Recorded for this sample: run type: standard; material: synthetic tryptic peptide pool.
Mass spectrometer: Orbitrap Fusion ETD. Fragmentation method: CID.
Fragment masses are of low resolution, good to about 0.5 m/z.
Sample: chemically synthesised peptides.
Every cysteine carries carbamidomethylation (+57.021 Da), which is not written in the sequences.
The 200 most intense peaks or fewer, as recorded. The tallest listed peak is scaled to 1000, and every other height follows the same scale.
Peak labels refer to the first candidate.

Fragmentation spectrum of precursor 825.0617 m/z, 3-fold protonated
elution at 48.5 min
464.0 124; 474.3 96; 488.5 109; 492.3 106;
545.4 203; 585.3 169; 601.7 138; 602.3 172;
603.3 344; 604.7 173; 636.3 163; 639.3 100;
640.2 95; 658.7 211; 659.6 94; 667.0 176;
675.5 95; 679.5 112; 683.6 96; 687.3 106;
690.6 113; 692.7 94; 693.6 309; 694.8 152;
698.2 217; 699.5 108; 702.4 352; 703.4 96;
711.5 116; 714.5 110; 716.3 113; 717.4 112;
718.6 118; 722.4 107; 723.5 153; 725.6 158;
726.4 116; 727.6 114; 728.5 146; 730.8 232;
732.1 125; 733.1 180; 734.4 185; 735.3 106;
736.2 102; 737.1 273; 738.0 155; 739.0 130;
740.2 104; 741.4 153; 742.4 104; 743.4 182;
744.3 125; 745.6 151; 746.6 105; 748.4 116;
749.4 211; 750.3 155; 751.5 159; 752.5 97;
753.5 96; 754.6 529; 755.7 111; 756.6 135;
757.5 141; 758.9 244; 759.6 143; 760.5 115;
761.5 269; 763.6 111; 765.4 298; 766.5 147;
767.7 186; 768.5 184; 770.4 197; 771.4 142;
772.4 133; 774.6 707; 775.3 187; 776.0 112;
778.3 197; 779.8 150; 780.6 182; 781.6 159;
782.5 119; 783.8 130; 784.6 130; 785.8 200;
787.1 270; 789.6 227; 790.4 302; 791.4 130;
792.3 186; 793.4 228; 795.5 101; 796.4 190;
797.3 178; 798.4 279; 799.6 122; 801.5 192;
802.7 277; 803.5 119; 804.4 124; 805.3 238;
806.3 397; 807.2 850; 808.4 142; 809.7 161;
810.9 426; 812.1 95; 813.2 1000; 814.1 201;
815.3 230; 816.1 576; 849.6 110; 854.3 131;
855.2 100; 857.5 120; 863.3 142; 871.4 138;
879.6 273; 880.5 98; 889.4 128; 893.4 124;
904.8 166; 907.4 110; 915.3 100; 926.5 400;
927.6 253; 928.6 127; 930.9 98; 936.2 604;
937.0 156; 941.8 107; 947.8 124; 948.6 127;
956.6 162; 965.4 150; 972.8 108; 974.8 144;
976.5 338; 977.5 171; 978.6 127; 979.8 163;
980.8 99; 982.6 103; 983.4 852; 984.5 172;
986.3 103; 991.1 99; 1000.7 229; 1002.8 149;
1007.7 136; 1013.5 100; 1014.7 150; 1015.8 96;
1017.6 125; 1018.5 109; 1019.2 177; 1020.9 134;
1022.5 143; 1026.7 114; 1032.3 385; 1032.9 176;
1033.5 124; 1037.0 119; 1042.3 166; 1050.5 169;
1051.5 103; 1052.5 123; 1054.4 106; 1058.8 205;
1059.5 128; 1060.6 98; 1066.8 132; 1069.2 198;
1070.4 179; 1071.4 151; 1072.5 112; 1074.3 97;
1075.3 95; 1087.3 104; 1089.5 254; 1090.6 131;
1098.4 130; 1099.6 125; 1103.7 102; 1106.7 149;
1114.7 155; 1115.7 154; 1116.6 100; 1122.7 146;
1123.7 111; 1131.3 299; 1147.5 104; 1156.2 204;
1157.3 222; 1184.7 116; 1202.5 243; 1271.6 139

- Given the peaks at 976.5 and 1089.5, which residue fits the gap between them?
  The match is leucine or isoleucine (L/I): gap 113.0, residue mass 113.1.

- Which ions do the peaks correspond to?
  603.3: y6, 716.3: y7, 926.5: y9, 983.4: y10, 806.3: y16^2+, 976.5: b8, 1089.5: b9, 702.4: b12^2+, 774.6: b14^2+, 936.2: b17^2+, 790.4: b22^3+, 749.4: b6 or y15^2+, 927.6: y9 iso1, 977.5: b8 iso1, 984.5: y10 iso1, 1090.6: b9 iso1

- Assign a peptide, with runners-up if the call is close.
  HSFFDDNILLNSSGPLIEHSSGS
Est. probability: 99%
Alternatives: none

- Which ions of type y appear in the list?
  y6, y7, y9, y10 and y16.

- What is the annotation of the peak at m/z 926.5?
  That's y9 at m/z 926.5, in other words the last 9 residues (PLIEHSSGS), charge 1+.

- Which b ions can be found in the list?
  b8, b9, b12, b14, b17 and b22.